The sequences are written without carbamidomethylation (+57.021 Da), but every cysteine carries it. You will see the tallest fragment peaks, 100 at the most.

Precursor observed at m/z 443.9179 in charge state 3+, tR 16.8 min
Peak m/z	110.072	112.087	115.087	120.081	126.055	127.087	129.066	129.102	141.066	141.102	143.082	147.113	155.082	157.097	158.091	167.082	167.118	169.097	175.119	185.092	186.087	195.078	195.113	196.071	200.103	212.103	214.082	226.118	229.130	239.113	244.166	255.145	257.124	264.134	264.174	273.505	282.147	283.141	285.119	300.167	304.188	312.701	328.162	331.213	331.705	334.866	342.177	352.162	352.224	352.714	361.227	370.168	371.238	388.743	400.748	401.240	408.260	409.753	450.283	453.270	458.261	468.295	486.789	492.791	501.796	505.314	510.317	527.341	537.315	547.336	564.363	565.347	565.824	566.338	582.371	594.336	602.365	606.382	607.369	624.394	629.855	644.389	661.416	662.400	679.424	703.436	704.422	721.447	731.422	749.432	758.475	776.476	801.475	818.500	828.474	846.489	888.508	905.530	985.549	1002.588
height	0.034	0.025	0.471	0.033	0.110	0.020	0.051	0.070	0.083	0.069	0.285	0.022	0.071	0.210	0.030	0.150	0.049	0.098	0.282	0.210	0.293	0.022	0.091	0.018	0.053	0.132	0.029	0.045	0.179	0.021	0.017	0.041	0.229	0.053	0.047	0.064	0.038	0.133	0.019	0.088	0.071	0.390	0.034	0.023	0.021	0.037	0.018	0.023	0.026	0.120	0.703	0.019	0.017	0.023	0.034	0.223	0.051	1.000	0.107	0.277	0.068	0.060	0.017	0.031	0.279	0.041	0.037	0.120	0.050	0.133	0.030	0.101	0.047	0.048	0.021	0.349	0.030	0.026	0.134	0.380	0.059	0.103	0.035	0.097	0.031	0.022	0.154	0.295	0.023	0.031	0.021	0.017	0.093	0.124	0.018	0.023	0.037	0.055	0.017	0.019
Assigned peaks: y1 = 175.119, y4 = 527.341, y4 2+ = 264.174, y5 = 624.394, y5 2+ = 312.701, y6 = 721.447, y6 2+ = 361.227, y7 = 818.500, y7 2+ = 409.753, y8 = 905.530, y8 2+ = 453.270, y9 = 1002.588, y9 2+ = 501.796, y10 2+ = 537.315, y11 2+ = 565.824, y12 2+ = 594.336, y13 2+ = 629.855, b2 = 143.082, b3 = 200.103, b4 = 257.124, b5 = 328.162, y1-NH3 = 158.091, y4-NH3 = 510.317, y5-NH3 = 607.369, y5-NH3 2+ = 304.188, y6-NH3 = 704.422, y6-NH3 2+ = 352.714, y7-NH3 = 801.475, y7-NH3 2+ = 401.240, y8-NH3 = 888.508, y9-NH3 = 985.549, y9-H2O 2+ = 492.791, b4-H2O = 239.113, a2 = 115.087, a4 = 229.130, a5 = 300.167, internal AG = 129.066, internal AP-CO = 141.102, internal PS-CO = 157.097, internal PS-H2O = 167.082, internal PP-CO = 167.118, internal AP = 169.097, internal PS = 185.092, internal AGG = 186.087, internal PP = 195.113, internal GAP = 226.118, internal PSP-H2O = 264.134, internal PSP = 282.147, internal GGAP = 283.141, internal PPVR = 450.283, internal PPPVR = 547.336, internal PPPPVR = 644.389, immonium R-NH3 = 112.087
Proposed sequence: AAGGAPSPPPPVRR, probability 0.99
PTMs: none; Elemental formula: C58H96N20O16; Bond coverage: 11 of 13; Observed mass: 1328.732 Da; Residues whose order the peaks leave open: P11-R13

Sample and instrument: Conditions of this sample: run type: standard. Peptide fragmentation: HCD. Material: synthetic peptides.